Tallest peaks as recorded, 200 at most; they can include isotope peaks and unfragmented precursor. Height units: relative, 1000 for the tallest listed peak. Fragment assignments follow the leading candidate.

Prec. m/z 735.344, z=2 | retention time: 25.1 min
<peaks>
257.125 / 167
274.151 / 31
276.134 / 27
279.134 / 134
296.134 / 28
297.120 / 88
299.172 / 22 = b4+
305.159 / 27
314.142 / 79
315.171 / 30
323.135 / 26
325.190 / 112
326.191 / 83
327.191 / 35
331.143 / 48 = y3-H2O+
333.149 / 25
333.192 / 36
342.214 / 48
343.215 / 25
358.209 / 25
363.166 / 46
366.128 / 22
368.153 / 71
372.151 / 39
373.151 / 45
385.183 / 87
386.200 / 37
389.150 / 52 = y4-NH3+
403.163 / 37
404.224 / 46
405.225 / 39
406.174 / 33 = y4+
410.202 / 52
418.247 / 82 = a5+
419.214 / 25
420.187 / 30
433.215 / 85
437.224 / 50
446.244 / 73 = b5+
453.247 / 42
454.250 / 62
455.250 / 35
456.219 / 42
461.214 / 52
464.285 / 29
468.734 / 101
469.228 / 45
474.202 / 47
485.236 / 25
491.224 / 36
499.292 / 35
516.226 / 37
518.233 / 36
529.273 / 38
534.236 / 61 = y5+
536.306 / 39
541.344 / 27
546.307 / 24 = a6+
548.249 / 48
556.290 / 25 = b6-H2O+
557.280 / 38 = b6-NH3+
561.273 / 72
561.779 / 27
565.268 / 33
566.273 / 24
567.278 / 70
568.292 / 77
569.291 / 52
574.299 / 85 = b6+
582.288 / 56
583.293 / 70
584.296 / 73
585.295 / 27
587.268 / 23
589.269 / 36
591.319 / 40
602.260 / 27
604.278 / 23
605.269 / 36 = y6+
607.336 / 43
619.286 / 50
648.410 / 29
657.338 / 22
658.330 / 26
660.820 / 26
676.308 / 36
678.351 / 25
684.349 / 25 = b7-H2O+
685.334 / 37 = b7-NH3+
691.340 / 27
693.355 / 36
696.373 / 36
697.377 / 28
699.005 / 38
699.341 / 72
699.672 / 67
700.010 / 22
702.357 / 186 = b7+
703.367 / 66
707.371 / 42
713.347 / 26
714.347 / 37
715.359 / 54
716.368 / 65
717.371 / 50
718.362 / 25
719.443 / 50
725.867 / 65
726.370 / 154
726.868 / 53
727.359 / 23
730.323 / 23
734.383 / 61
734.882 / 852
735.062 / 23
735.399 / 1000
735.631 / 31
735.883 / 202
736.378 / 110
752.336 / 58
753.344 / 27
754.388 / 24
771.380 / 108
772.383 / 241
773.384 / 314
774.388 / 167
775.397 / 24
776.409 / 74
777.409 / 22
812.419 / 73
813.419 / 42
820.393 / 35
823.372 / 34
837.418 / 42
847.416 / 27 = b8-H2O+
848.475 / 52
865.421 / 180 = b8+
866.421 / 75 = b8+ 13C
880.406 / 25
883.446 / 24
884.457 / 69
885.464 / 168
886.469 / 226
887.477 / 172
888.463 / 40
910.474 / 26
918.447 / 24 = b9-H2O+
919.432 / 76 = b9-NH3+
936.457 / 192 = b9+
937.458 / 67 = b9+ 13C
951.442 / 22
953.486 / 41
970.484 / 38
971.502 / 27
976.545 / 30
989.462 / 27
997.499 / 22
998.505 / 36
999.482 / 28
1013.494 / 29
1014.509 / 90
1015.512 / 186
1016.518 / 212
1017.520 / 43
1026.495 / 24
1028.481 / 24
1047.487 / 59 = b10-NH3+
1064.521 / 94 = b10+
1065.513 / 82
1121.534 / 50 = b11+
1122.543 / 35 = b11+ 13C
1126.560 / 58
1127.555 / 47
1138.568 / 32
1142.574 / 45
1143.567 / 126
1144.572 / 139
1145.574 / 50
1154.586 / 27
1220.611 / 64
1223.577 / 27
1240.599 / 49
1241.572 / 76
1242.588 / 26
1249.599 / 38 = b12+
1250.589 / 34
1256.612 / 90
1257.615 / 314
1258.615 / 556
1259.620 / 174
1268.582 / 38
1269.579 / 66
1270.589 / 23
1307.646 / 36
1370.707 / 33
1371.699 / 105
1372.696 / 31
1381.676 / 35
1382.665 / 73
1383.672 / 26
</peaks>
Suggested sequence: LAGGFQQYAQGQAM, 0.99
Molecular formula: C64H96N18O20S | Monoisotopic mass: 1468.6769 Da | Cleavages seen: 9 of 13 | Source protein: Antifreeze protein (MXAN_5582, Q1D0V2) | Cleavage: one end was not made by the enzyme | Order not shown by the fragments: L1-G4, A13-M14

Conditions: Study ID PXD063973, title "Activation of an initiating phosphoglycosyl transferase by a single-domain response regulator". Sample: Myxococcus xanthus DK 1622. The sample: strain: DK1622 background; material: cells. Protein cleavage by trypsin. Data were collected with HCD fragmentation on Orbitrap Exploris 480.